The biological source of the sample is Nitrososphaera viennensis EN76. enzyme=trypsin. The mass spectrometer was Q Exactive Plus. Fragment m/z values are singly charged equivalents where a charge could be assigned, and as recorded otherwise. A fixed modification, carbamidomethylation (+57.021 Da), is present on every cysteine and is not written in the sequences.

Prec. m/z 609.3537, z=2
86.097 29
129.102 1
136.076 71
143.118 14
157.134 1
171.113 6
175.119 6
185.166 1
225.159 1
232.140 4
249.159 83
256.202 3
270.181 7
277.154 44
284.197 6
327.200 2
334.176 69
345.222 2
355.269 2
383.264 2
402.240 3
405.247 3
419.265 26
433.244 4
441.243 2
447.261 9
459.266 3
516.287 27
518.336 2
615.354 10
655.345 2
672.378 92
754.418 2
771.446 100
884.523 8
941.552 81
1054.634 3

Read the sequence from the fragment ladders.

Precursor m/z 609.3537, charge 2+, neutral mass 1216.693 Da.

Series: y; read from: C-terminus; start: water plus a proton (19.018):
y1 175.119: +156.101 = R
y2 232.140: +57.021 = G
y3 345.222: +113.082 = L/I
y4 459.266: +114.044 = N
y5 516.287: +57.021 = G
y6 615.354: +99.067 = V
y7 672.378: +57.024 = G
y8 771.446: +99.068 = V
y9 884.523: +113.077 = L/I
y10 941.552: +57.029 = G
y11 1054.634: +113.082 = L/I
Step from the last y ion to MH+: 163.07 = Y

Series: b; read from: N-terminus; start: a proton (1.007):
b2 277.154: +276.147 = a gap, perhaps L/I + Y
b3 334.176: +57.022 = G
b4 447.261: +113.085 = L/I

With a calculated mass of 1216.693 Da, YLGIVGVGNIGR is the matched peptide. The masses do not tell L from I, so that choice is not read from the ladders.

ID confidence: near certain
Peak identities: 175.119 is y1; 232.140 is y2; 345.222 is y3; 459.266 is y4; 516.287 is y5; 615.354 is y6; 672.378 is y7; 771.446 is y8; 884.523 is y9; 941.552 is y10; 1054.634 is y11; 277.154 is b2; 334.176 is b3; 447.261 is b4; 655.345 is y7-NH3; 754.418 is y8-NH3; 249.159 is a2; 419.265 is a4; 143.118 is int(LG-CO); 171.113 is int(LG); 270.181 is int(GIV); 284.197 is int(LGI); 327.200 is int(GIVG); 383.264 is int(LGIV); 86.097 is immonium L/I; 136.076 is immonium Y